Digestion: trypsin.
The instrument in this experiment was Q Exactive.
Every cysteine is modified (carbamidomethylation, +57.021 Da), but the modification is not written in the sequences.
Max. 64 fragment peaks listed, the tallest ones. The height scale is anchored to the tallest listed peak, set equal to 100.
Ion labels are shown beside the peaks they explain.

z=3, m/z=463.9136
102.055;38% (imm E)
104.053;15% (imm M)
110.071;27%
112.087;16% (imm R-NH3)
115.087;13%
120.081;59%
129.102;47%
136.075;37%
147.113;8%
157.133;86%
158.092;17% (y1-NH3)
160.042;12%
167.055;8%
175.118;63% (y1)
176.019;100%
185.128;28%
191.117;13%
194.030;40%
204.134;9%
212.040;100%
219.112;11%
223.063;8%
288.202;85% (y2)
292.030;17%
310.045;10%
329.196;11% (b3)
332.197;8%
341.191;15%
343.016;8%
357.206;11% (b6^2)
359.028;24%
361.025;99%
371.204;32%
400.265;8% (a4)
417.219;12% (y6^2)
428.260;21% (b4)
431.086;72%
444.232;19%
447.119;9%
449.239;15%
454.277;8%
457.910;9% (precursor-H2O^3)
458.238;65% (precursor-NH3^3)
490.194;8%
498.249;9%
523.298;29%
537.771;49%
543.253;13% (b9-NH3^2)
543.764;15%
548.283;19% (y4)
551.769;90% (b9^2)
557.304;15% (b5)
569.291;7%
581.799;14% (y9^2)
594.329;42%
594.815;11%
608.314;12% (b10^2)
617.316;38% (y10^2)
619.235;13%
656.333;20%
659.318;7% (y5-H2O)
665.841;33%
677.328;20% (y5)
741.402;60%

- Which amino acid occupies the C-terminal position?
  That is arginine (R).

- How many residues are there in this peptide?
  The peptide is 11 residues long.

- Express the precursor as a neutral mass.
  A neutral mass of 1388.719 Da follows from (m/z − 1.00728) × 3.

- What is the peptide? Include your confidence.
  RATVEREMELR - 99%

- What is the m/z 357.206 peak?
  The peak at m/z 357.206 comes from b6^2, that is, the first 6 residues (RATVER), charge 2+.